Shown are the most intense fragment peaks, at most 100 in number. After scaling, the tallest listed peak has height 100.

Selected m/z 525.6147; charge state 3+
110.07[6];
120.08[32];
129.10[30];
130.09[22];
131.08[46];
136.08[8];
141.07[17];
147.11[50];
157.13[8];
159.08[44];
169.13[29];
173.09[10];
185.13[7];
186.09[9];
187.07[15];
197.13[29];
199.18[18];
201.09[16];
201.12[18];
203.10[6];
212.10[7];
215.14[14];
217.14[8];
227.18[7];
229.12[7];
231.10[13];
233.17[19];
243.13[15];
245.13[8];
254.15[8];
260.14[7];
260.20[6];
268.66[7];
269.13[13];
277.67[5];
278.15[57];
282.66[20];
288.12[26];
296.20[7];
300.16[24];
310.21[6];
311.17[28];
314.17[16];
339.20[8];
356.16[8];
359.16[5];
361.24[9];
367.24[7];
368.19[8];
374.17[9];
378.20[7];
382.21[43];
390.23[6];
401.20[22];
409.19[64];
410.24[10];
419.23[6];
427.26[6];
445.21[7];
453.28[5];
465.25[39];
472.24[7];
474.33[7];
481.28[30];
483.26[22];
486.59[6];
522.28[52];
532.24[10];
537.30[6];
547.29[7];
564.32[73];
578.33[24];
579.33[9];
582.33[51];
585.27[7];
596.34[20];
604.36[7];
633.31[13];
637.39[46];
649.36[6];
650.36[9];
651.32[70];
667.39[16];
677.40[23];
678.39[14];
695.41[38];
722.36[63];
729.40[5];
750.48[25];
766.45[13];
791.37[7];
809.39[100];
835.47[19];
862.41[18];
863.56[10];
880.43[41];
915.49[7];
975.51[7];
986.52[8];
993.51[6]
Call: VPVNATLASAEIMMK, probability 98%
PTMs: none; Intensity explained: 70%; Backbone bonds with an ion: 13 of 14; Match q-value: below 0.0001; Protein's organism: Photorhabdus laumondii; Observed mass: 1573.822 Da; Order not fixed by the main ion series: V1-P2
Peak labels: 129.10 y1-H2O; 130.09 y1-NH3; 131.08 int. AS-CO; 141.07 int. AS-H2O; 147.11 y1; 157.13 int. LA-CO; 159.08 int. AS; 169.13 a2; 173.09 int. AT; 185.13 int. LA; 186.09 int. NA; 197.13 b2; 201.09 int. AE; 215.14 int. TL; 217.14 int. IM-CO; 243.13 int. EI; 245.13 int. IM; 260.14 y2-H2O; 278.15 y2; 288.12 int. SAE; 296.20 b3; 311.17 int. PVN; 314.17 int. AEI; 356.16 int. EIM-H2O; 359.16 int. ASAE; 374.17 int. EIM; 382.21 int. PVNA; 401.20 int. SAEI; 409.19 y3; 410.24 b4; 445.21 int. AEIM; 453.28 a5; 481.28 b5; 483.26 int. PVNAT; 522.28 y4; 564.32 b6-H2O; 582.33 b6; 596.34 int. PVNATL; 633.31 y5-H2O; 651.32 y5; 677.40 b7-H2O; 695.41 b7; 722.36 y6; 766.45 b8; 791.37 y7-H2O; 809.39 y7; 835.47 b9-H2O; 862.41 y8-H2O; 880.43 y8; 975.51 y9-H2O; 993.51 y9

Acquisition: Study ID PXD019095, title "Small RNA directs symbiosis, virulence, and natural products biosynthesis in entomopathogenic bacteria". This one is from Photorhabdus laumondii. Cleavage enzyme: trypsin. The mass spectrometer was Q Exactive.